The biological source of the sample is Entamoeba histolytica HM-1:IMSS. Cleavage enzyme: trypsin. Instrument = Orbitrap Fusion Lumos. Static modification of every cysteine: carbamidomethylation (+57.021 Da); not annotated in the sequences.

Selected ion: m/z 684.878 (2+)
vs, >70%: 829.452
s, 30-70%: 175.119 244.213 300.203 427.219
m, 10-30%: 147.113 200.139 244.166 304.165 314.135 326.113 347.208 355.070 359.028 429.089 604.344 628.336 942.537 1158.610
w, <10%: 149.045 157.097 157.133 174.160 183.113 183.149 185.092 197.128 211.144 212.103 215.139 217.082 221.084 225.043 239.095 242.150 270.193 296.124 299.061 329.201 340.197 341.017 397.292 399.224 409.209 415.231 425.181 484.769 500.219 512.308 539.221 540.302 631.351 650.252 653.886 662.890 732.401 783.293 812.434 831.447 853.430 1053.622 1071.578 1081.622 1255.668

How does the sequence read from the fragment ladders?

Precursor m/z 684.878, charge 2+, neutral mass 1367.741 Da.

y series (read from the C-terminus; start 19.018, water plus a proton):
y1 175.119: +156.101 = R
y ion 631.351: +456.232 = residues left unassigned
y ion 732.401: +101.050 = T
y ion 829.452: +97.051 = P
y ion 942.537: +113.085 = L/I
y ion 1071.578: +129.041 = E
y ion 1158.610: +87.032 = S
y ion 1255.668: +97.058 = P
How far from the last y ion to MH+? 113.08 = L/I

b ladder (N-terminus first), start = proton (1.007):
b2 211.144: +210.137 = a gap that fits L/I + P (order open)
b4 427.219: +216.075 = a gap that fits D + T, or E + S (order open)
b5 540.302: +113.083 = L/I

These steps get as far as LPSELPT(456.232 Da)R, leaving the gaps open. Mass does not tell L from I, so L stands for either.

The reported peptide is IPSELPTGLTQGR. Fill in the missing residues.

456.232 = GLTQG (calculated 456.233)
Its calculated mass is 1367.741 Da, and the precursor gives 1367.741.

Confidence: confident, 99%
Peak labels:
829.452 y8
175.119 y1
427.219 b4
1158.610 y11
314.135 int(PSE)
942.537 y9
628.336 y12++
399.224 a4
512.308 a5
183.149 a2
296.124 int(PSE-H2O)
211.144 b2
1071.578 y10
1255.668 y12
732.401 y7
409.209 b4-H2O
415.231 y8++
631.351 y6
540.302 b5
812.434 y8-NH3